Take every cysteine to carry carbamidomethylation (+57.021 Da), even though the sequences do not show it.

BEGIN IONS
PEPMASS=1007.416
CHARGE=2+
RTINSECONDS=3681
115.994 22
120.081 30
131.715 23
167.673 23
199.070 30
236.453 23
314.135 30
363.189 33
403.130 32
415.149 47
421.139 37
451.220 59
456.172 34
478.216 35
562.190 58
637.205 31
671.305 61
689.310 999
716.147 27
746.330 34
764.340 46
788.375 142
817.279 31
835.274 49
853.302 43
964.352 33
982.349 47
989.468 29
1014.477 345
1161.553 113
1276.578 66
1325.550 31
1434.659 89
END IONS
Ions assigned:
* 363.189 = y3 +ESK
* 478.216 = y4 +D
* 689.310 = y6 +PN
* 788.375 = y7 +V
* 1014.477 = y9 +PE
* 1161.553 = y10 +F
* 1276.578 = y11 +D
* 1434.659 = y13 +GT
* 637.205 = b6
* 853.302 = b8 +TD
* 671.305 = y6-H2O
* 199.070 = b2-H2O
* 415.149 = b4-H2O
* 562.190 = b5-H2O
* 835.274 = b8-H2O
* 982.349 = b9-H2O
* 421.139 = internal-SEM(+15.99)G
* 456.172 = internal-PNDE
* 120.081 = imm(F)
Best match: ESSEM(+15.99)GTDFPEVPNDESK
Estimated confidence: high
Runners-up: none in contention
Modified residues: oxidation on M5; Formula: C82H124N20O37S; Calculated monoisotopic mass: 2012.8157 Da; Protein match: Heterogeneous nuclear ribonucleoprotein U-like 1 (hnrnpul1, Q6NUT5); Protein's organism: Danio rerio; Measured neutral mass: 2012.817 Da; Stretches of unproven order: E1-M5, P10-E11, P13-N14, E16-K18

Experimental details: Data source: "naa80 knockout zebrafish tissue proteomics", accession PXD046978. Taxonomy: Danio rerio. Zebrafish carrying CRISPR knockout alleles of naa80, the actin N-terminal acetyltransferase, were used to test whether Naa80 acetylates actins in vivo. Skeletal muscle, heart and gut from wild-type, heterozygous and homozygous (two allele) adult fish were analysed by shotgun proteomics to read actin N-terminal acetylation status. Sample details: material: gut; genotype: wild type. Protease for the digest: trypsin. Precursors were fragmented using HCD; instrument: Orbitrap Exploris 480.